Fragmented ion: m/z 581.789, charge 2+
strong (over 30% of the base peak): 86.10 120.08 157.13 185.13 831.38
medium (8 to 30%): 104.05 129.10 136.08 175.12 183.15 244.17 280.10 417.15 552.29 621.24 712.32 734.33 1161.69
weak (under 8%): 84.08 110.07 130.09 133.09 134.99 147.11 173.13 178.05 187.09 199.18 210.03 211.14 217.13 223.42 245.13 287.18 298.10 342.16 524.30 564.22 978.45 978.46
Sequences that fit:
  ALFPLGFHC(cam)T, very high
Modifications: carbamidomethylation on C9; Formula: C55H79N13O13S; Intensity explained: 77%; Organism: Saccharomyces cerevisiae; Order not shown by the fragments: A1-L2, C9-T10
Peaks accounted for: Imm-L/I (86.10), Imm-H (110.07), Imm-F (120.08), a2+ (157.13), int(PL-CO) (183.15), b2+ (185.13), int(PL) (211.14), int(FP-CO) (217.13), int(FP) (245.13), y2+ (280.10), int(HC(cam)) (298.10), int(GFH) (342.16), y3+ (417.15), int(PLGFH) (552.29), y4+ (564.22), y5+ (621.24), int(PLGFHC(cam)) (712.32), y6+ (734.33), y7+ (831.38), y8+ (978.45)

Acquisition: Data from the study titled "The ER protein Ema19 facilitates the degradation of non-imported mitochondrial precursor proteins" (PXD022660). The study's record names Chlamydomonas reinhardtii and Saccharomyces cerevisiae. The proteins underwent trypsin digestion. The measurements were made on Q Exactive HF. Multiply charged fragments may be listed at their singly charged m/z, since the data were charge-deconvoluted.